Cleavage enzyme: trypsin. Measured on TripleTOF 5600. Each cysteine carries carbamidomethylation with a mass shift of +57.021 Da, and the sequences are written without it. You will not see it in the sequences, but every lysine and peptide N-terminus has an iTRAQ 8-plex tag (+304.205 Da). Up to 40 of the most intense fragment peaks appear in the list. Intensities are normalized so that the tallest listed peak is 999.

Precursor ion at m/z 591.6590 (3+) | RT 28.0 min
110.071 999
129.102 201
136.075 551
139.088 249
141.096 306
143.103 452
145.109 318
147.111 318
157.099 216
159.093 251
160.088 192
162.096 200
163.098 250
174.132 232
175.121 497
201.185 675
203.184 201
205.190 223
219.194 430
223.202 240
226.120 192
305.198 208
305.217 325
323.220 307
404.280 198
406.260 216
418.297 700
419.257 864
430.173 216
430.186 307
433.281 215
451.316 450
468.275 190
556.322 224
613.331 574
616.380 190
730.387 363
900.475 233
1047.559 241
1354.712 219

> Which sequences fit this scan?
NHGLFGLNEAQLR
Probability correct: 99%

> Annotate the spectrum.
175.121	y1
730.387	y6
900.475	y8
1047.559	y9
1354.712	y12
419.257	b1
556.322	b2
613.331	b3
110.071	imm(H)

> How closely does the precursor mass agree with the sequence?
Against the calculated m/z of 591.6618, the error is -4.8 ppm.

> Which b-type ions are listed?
b1, b2 and b3.

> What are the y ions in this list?
y1, y6, y8, y9 and y12.

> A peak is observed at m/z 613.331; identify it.
The annotation at m/z 613.331 is b3, which stands for the first 3 residues (NHG), charge 1+.